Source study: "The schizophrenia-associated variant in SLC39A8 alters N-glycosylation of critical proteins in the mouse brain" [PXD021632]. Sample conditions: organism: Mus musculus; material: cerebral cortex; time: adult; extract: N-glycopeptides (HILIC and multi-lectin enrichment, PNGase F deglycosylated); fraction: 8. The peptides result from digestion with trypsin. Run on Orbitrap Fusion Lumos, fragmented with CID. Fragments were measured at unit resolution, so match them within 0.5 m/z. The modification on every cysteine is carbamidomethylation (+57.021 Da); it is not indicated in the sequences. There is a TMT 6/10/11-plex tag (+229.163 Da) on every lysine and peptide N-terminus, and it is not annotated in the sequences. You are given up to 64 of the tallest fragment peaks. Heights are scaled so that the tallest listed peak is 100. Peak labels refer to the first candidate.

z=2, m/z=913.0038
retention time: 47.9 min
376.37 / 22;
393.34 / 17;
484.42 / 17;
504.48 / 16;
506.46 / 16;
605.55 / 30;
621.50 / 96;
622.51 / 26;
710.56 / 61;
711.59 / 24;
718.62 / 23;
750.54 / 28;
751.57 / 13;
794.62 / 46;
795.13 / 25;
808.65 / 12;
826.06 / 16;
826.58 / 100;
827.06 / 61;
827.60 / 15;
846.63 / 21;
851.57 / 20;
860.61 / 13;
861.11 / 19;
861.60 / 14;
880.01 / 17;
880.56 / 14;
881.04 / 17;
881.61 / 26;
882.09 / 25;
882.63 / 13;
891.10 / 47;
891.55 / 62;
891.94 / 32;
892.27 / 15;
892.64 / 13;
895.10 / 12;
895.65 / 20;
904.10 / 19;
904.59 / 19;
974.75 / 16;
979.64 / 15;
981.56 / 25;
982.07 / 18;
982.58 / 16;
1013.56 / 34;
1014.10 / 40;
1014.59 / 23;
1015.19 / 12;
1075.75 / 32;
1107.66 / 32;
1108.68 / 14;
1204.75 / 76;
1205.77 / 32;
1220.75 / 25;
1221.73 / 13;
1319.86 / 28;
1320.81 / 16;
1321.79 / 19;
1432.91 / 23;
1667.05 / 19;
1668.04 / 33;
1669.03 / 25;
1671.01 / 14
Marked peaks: 376.37 (y1) | 393.34 (b1) | 504.48 (y2) | 506.46 (b2) | 605.55 (y3) | 621.50 (b3) | 622.51 (b3 isotope) | 718.62 (y4) | 750.54 (b4) | 751.57 (b4 isotope) | 846.63 (y5) | 851.57 (b5) | 904.10 (p-H2O++) | 974.75 (y6) | 979.64 (b6) | 1075.75 (y7) | 1107.66 (b7) | 1108.68 (b7 isotope) | 1204.75 (y8) | 1205.77 (y8 isotope) | 1220.75 (b8) | 1221.73 (b8 isotope) | 1319.86 (y9) | 1320.81 (y9 isotope) | 1321.79 (b9) | 1432.91 (y10)
Best hit: YLN[Deamidated]ETQQLTQK [secure]
Calculated monoisotopic mass: 1824.0035 Da
Cleavages seen: 10 of 10
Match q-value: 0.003
Precursor neutral mass: 1823.993 Da
Residues the ladder does not order: none